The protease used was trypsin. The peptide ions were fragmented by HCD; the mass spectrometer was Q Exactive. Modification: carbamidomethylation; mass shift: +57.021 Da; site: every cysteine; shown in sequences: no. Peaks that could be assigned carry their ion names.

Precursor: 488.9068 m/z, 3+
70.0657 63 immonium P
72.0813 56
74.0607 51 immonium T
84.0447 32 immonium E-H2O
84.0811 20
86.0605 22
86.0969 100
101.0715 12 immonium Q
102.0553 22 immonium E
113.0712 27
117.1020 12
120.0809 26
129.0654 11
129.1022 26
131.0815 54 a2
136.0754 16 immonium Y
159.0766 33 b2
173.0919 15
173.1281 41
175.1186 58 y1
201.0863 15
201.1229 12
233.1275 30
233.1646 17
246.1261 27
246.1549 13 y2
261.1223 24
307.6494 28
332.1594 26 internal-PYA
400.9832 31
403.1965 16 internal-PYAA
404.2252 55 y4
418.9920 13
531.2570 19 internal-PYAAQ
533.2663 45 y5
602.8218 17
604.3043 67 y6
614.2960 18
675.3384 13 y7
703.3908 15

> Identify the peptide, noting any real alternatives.
1. GTPYAAQTAAESAAR, probability 0.99

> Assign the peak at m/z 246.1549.
The peak at m/z 246.1549 is assigned to y2, which represents the last 2 residues (AR), charge 1+.